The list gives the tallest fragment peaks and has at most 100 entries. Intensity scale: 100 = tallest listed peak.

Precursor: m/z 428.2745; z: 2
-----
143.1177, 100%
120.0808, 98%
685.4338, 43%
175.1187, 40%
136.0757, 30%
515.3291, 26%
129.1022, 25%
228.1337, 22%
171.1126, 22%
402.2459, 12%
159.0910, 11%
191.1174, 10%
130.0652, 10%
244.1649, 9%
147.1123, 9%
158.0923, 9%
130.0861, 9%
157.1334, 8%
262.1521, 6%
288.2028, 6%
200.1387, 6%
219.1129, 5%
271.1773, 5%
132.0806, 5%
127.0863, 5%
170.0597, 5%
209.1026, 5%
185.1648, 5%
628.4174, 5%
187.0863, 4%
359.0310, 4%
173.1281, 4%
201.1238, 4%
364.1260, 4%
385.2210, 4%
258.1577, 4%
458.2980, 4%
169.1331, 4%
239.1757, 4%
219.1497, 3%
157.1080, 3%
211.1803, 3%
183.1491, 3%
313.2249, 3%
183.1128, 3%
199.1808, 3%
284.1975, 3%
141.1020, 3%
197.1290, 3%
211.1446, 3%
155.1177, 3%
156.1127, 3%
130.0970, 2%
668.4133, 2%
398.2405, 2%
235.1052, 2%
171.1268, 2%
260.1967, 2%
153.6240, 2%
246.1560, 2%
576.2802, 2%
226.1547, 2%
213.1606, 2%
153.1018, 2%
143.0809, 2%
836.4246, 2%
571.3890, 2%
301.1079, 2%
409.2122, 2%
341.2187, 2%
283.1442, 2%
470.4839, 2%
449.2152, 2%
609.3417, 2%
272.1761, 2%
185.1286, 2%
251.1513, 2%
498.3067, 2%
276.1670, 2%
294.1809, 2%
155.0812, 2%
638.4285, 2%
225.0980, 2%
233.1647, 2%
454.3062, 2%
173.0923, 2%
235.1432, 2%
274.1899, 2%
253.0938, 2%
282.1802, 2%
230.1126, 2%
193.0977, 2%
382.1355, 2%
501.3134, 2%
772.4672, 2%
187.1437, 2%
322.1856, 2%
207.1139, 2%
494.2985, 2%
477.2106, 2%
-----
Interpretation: GLGILNIR (weak, 50%) or GLGLLNIR (weak, 50%)
Leucine and isoleucine cannot be told apart here.
Ions assigned (best match):
143.1177	a2
685.4338	y6
175.1187	y1
515.3291	y4
228.1337	b3
171.1126	b2
402.2459	y3
158.0923	y1-NH3
288.2028	y2
200.1387	a3
271.1773	y2-NH3
628.4174	y5
385.2210	y3-NH3
157.1080	y1-H2O
313.2249	a4
284.1975	internal LGI
668.4133	y6-NH3
398.2405	internal GILN
153.1018	b2-H2O
341.2187	b4
498.3067	y4-NH3
454.3062	b5

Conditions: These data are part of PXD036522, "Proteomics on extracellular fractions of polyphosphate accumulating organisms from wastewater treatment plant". Sample conditions: organism: polyphosphate accumulating organism enrichment (Ca. Accumulibacter, Dechloromonas); material: extracellular polymeric substances of enrichment biomass; treatment: 13C-acetate labelling; medium: mineral medium with acetate and yeast extract; setting: anaerobic-aerobic sequencing batch reactor, end of aerobic phase; extract: alkaline EPS extraction (0.1 M NaOH, 80 °C). Protein digestion was performed with trypsin. Instrument: Q Exactive (fragmentation by HCD).